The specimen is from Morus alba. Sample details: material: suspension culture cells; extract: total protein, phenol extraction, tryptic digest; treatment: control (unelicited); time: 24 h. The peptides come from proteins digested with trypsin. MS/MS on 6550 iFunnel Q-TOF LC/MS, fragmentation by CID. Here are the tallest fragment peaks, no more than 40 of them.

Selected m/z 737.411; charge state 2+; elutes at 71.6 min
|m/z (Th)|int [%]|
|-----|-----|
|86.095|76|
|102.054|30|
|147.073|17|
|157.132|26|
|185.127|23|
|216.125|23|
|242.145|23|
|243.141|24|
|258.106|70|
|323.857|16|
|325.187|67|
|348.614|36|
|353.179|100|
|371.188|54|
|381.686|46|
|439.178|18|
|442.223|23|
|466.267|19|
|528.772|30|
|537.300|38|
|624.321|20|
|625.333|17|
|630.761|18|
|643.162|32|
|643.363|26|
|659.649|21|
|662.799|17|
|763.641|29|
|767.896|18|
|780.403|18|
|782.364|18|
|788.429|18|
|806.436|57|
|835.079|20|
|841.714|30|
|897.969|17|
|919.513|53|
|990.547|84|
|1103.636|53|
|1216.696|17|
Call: EQLLALETLAASSK
Match confidence: probable, 90%
Theoretical neutral mass: 1472.8086 Da
Measured neutral mass: 1472.807 Da
Explained peaks:
806.44: y8
919.51: y9
990.55: y10
1103.64: y11
1216.70: y12
258.11: b2
371.19: b3
788.43: y8-H2O
353.18: b3-H2O
466.27: b4-H2O
537.30: b5-H2O
780.40: b7-NH3
102.05: a1
185.13: int. LA
86.10: imm L/I